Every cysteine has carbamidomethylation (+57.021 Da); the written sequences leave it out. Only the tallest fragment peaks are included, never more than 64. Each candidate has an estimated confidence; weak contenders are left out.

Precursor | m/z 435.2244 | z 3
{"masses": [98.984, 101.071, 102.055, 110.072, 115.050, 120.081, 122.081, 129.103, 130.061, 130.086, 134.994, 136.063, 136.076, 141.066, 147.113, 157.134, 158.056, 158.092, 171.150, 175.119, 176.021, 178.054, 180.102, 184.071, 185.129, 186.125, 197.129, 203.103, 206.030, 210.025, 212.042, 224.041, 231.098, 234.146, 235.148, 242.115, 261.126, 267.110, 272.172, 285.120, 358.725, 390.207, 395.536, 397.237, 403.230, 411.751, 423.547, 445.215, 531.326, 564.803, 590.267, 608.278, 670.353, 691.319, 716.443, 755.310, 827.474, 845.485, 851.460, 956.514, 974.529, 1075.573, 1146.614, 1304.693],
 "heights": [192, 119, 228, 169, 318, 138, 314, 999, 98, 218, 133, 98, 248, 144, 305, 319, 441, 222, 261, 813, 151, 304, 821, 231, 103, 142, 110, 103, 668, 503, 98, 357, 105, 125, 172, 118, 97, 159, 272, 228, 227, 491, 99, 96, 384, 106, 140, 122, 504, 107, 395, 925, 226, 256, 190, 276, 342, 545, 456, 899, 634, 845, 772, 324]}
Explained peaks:
y1	175.119
y3	403.230
y4	531.326
y6	716.443
y6^2+	358.725
y7	845.485
y8	974.529
y9	1075.573
y10	1146.614
b1	158.056
y1-17	158.092
y7-18	827.474
y8-18	956.514
y10-18^2+	564.803
a1	130.061
E immonium	102.055
ID: (carb)-NATEEGKKVER
Estimated probability: 0.90
Could also be: nothing close
Bonds covered: 8 of 10
Species: Saccharomyces cerevisiae

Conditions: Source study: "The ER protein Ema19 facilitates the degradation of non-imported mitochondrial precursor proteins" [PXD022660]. The study covers Chlamydomonas reinhardtii and Saccharomyces cerevisiae. Sample details: material: cell lysate; medium: full medium with 2% glucose; extract: GFP-Trap co-immunoprecipitation, on-bead tryptic digest. Cleaved with trypsin. Mass spectrometer: Q Exactive HF. These are deconvoluted peaks, so an ion of higher charge, the precursor included, can appear at its 1+ m/z.